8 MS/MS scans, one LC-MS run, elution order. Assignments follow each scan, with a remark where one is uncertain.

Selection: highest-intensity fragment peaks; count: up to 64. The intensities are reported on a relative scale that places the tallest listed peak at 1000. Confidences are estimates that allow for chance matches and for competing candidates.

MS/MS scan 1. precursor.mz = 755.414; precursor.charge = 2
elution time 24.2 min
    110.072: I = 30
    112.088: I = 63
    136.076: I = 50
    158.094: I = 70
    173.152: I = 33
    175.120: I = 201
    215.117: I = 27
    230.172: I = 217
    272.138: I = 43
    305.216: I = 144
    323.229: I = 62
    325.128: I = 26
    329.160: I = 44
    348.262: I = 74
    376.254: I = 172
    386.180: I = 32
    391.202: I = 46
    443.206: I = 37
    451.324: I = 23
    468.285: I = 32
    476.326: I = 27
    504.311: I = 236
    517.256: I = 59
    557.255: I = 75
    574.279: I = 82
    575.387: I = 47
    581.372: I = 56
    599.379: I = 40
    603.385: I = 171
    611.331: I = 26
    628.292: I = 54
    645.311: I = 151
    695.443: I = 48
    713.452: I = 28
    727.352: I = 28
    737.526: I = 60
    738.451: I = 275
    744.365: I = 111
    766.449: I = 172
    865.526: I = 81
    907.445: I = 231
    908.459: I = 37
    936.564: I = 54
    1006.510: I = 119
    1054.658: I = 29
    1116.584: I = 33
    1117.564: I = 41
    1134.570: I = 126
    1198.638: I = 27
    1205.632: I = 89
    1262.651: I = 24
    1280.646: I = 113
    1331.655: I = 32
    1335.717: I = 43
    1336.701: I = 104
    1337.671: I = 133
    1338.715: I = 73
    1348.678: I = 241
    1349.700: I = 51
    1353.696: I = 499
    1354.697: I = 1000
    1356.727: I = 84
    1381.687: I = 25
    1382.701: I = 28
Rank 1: none found
Observed mass: 1508.813 Da

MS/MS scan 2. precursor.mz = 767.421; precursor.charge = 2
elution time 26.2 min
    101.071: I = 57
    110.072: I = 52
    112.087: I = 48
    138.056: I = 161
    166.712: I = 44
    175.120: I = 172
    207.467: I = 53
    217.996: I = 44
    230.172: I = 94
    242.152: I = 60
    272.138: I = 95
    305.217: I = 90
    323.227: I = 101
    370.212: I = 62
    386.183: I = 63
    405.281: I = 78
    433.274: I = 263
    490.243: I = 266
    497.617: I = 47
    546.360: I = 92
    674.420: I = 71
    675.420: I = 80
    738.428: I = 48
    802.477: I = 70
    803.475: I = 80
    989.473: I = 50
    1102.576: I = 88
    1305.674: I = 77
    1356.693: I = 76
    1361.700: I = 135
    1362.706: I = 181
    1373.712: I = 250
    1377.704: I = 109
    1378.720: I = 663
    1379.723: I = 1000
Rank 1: (+304.21)-QIQQLESNNR
Conf.: highly likely, 90%
Mods: a TMTpro tag on the N-terminus
Chemical formula: C57[13C]7H109N19[15N]2O22
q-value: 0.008
Protein's organism: Mus musculus
Observed mass: 1532.827 Da
Fragment matches:
y1+ 175.120
y4+ 490.243
b1+ 433.274
b2+ 546.360
b3+ 674.420
b4+ 802.477
y2-NH3+ 272.138
y3-NH3+ 386.183
a1+ 405.281
IQQ internal 370.212
immonium Q 101.071
immonium R-NH3 112.087
intact tag 305.217

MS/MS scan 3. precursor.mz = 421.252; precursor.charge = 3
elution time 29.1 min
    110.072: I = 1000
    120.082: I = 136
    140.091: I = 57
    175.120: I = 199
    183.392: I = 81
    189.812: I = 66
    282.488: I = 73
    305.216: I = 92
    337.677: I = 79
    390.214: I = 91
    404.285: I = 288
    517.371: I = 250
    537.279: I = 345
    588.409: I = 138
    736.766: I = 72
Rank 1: (+304.21)-VLAHFSQR
Conf.: highly likely, 95%
Mods: a TMTpro tag on the N-terminus
Chemical formula: C51[13C]7H93N15[15N]2O14
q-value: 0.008
Protein's organism: Mus musculus
Observed mass: 1260.734 Da
Fragment matches:
y1+ 175.120
y3+ 390.214
y4+ 537.279
y5++ 337.677
b1+ 404.285
b2+ 517.371
b3+ 588.409
immonium H 110.072
immonium F 120.082
intact tag 305.216

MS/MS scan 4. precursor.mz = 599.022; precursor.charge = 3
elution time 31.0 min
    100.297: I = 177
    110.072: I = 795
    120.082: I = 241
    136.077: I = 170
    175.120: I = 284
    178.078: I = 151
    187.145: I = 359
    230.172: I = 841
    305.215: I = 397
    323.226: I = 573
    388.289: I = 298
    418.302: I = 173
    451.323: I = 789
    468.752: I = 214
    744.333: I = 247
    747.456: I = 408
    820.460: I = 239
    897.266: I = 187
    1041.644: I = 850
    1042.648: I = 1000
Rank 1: none found
Observed mass: 1794.044 Da

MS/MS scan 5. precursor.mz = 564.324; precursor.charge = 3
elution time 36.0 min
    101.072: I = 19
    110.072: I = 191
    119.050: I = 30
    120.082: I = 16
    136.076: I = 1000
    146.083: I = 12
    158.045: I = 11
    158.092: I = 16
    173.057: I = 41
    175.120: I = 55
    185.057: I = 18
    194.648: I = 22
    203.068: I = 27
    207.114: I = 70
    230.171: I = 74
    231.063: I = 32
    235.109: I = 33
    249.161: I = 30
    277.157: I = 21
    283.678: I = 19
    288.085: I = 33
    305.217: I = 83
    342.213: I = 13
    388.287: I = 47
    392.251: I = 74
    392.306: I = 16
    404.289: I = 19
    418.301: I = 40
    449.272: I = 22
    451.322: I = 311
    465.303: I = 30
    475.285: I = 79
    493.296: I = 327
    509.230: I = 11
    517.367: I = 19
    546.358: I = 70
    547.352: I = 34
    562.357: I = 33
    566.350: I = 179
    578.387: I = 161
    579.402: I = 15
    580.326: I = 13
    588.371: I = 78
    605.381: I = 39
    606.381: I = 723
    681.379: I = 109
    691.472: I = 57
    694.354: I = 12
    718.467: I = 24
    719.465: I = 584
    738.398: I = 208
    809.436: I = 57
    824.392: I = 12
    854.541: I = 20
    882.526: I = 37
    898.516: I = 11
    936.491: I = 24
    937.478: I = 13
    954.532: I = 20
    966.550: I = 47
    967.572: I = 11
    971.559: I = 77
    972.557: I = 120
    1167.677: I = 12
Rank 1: unassigned
Observed mass: 1689.950 Da

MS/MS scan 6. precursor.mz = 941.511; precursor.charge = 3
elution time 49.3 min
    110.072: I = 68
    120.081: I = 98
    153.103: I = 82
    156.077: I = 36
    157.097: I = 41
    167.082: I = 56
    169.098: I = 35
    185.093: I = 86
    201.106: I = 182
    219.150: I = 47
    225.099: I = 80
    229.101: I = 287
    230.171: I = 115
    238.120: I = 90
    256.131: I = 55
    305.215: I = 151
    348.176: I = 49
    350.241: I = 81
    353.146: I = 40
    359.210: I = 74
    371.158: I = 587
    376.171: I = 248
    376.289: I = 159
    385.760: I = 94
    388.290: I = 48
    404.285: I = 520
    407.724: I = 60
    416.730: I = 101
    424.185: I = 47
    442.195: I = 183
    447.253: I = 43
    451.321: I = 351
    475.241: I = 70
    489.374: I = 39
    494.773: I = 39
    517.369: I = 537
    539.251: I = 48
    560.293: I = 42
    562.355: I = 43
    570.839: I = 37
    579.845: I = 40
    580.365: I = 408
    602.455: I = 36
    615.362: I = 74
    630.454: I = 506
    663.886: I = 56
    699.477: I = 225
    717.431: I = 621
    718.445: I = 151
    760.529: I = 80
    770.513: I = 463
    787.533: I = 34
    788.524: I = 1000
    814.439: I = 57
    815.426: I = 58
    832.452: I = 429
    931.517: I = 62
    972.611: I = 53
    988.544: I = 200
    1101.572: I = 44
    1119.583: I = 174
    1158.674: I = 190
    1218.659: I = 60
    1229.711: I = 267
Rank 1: no confident match
Observed mass: 2821.511 Da

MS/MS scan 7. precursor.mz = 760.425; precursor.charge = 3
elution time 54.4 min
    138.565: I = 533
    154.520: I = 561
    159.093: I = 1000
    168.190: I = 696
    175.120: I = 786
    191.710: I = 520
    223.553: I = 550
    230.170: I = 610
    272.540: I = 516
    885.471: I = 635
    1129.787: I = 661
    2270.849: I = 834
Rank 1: no reliable match
Observed mass: 2278.253 Da

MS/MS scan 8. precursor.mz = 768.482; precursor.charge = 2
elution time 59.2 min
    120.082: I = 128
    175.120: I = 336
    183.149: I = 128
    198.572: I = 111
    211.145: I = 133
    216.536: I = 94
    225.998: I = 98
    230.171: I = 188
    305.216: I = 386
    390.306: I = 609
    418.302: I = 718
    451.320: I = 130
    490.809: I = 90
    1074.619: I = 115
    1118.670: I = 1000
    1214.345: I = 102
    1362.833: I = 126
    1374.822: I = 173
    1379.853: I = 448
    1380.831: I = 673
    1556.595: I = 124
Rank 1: no reliable match
Observed mass: 1534.949 Da

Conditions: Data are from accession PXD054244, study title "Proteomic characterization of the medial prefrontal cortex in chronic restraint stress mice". The specimen is from Mus musculus. The sample: material: medial prefrontal cortex. Proteolysis was carried out with trypsin. The experiment used Orbitrap Fusion Lumos as its mass spectrometer.